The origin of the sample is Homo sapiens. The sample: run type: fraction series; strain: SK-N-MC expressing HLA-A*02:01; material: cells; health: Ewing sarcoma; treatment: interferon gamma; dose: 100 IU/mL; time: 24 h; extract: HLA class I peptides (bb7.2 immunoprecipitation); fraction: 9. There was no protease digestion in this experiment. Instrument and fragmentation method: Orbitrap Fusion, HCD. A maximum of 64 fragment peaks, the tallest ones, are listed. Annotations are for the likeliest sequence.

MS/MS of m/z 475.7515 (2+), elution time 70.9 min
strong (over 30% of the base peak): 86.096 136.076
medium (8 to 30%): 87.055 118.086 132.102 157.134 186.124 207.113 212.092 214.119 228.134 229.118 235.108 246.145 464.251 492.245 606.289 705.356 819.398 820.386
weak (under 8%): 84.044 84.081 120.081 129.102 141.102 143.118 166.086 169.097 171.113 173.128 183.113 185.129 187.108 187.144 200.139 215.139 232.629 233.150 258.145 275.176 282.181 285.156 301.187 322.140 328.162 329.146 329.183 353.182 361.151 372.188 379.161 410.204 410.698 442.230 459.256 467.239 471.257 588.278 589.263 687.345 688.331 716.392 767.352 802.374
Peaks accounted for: y1 (132.102); y2 (246.145); y4 (459.256); y7 (716.392); b2 (235.108); b3 (322.140); b4 (379.161); b5 (492.245); b6 (606.289); b7 (705.356); b8 (819.398); y2-H2O (228.134); y2-NH3 (229.118); y4-NH3 (442.230); b4-H2O (361.151); b6-H2O (588.278); b6-NH3 (589.263); b7-H2O (687.345); b7-NH3 (688.331); b8-NH3 (802.374); a2 (207.113); a5 (464.251); prec-NH3(2+) (467.239); internal GI-CO (143.118); internal GI (171.113); internal NV-CO (186.124); internal NV (214.119); internal SGI (258.145); internal GIN (285.156); internal NVN (328.162); internal ASGI (329.183); internal SGIN (372.188); imm. L/I (86.096); imm. N (87.055); imm. Y (136.076)
Possible identities: {"YASGINVNL": "99%"}
Mods: none | Chemical formula: C42H67N11O14 | Theoretical neutral mass: 949.4869 Da | Error: +1.6 ppm | Cleavages seen: 7 of 8 | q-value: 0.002 | From protein: Transmembrane protein 131-like (TMEM131L, A2VDJ0) | Residues: 1034-1042 | Organism: Homo sapiens | Measured neutral mass: 949.488 Da | Residues the ladder does not order: Y1-A2